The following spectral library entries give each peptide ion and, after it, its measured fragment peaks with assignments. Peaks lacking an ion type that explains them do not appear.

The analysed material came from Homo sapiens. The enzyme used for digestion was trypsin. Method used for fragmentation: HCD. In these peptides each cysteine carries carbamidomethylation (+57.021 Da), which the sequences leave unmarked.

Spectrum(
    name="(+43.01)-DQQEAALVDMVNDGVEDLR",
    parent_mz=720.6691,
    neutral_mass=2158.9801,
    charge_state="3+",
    mz=[917.432,288.203,688.364,686.274,615.237,544.200,803.388,1262.568,532.272,1016.503,287.099,175.119,900.405,258.109,159.040,240.097,415.157,247.073,799.354,329.147,215.102,403.230,256.164],
    ab=[1.00,0.98,0.75,0.38,0.35,0.33,0.31,0.28,0.28,0.27,0.25,0.24,0.19,0.15,0.14,0.14,0.14,0.14,0.14,0.14,0.13,0.11,0.11],
    ion=["y8+","y2+","y6+","b6+","b5+","b4+","y7+","y11+","y4+","y9+","b2+","y1+","y8-NH3+","int QE","b1+","int QE-H2O","b3+","int DM","b7+","int QEA","int VD","y3+","int AAL"]
)
Estimated confidence: 99%

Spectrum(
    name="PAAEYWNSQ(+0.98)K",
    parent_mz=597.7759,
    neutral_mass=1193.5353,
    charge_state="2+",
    mz=[141.102,169.097,1026.453,129.103,1097.486,136.076,147.113,240.135,130.087,955.409,826.370,663.310,159.092,477.230,363.185,369.177,102.055,276.155],
    ab=[1.00,0.92,0.68,0.63,0.59,0.58,0.50,0.45,0.31,0.30,0.29,0.26,0.22,0.22,0.21,0.18,0.16,0.09],
    ion=["a2+","b2+","y8+","y1-H2O+","y9+","imm. Y","y1+","b3+","y1-NH3+","y7+","y6+","y5+","imm. W","y4+","y3+","b4+","imm. E","y2+"]
)
Estimated confidence: 99%